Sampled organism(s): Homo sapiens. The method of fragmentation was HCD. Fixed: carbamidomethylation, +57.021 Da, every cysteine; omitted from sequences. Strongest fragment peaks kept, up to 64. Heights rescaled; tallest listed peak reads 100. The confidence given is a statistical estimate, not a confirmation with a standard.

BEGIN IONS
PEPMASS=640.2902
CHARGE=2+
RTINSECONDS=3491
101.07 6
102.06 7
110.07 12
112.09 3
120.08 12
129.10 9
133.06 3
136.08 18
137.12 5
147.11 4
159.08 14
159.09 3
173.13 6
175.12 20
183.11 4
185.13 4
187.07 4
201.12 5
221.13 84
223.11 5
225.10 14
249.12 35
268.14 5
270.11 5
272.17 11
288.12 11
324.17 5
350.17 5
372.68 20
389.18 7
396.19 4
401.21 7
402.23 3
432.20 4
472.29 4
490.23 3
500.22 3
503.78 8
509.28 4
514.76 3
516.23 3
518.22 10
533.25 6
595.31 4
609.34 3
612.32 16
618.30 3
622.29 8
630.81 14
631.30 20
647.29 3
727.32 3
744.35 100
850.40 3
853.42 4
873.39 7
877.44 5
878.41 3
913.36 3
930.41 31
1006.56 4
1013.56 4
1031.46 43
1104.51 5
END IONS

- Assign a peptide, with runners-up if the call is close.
  #1 TFTGEPNTCPR (0.99)

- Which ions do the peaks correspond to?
  102.06 (imm. E); 112.09 (imm. R-NH3); 120.08 (imm. F); 159.08 (TG internal); 175.12 (y1); 187.07 (GE internal); 221.13 (a2); 249.12 (b2); 270.11 (TGE-H2O internal); 272.17 (y2); 288.12 (TGE internal); 350.17 (b3); 372.68 (y6(2+)); 389.18 (b4-H2O); 432.20 (y3); 516.23 (y9(2+)); 518.22 (b5-H2O); 533.25 (y4); 647.29 (y5); 727.32 (y6-NH3); 744.35 (y6); 873.39 (y7); 930.41 (y8); 1031.46 (y9)